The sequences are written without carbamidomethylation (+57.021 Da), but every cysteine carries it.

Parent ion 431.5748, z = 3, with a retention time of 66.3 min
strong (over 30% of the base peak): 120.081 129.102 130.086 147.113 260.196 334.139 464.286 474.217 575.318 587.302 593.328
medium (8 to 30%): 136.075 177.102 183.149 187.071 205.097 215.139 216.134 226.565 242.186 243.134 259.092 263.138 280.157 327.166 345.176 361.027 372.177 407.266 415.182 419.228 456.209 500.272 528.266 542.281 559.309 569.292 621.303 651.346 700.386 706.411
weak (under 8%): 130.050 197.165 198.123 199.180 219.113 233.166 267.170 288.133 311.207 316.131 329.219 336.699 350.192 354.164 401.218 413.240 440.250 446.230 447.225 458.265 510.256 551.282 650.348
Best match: SKEELLEGFLK, 99%
Share of listed intensity explained: 80% | Bonds covered: 9 of 10 | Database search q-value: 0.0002 | Taxon: Fervidobacterium pennivorans
Fragment ions: 593.328 (y5); 129.102 (y1-H2O); 147.113 (y1); 120.081 (immonium F); 464.286 (y4); 587.302 (b5); 260.196 (y2); 474.217 (b4); 575.318 (y5-H2O); 334.139 (internal-EGF); 130.086 (y1-NH3); 569.292 (b5-H2O); 216.134 (b2); 706.411 (y6); 372.177 (internal-EEL); 559.309 (a5); 259.092 (internal-EE); 187.071 (internal-EG); 327.166 (b3-H2O); 205.097 (internal-GF); 215.139 (internal-EL-CO); 345.176 (b3); 456.209 (b4-H2O); 177.102 (internal-GF-CO); 700.386 (b6); 407.266 (y3); 242.186 (y2-H2O); 243.134 (internal-EL); 500.272 (internal-KEEL); 447.225 (internal-LEGF); 316.131 (internal-EGF-H2O); 198.123 (b2-H2O); 413.240 (internal-LLEG); 354.164 (internal-EEL-H2O)

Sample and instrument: This one is from Fervidobacterium pennivorans DSM 9078. Experimental condition: strain: DSM 9078; genome: CP003260. Proteins were cut into peptides with trypsin. Recorded on Orbitrap Exploris 480.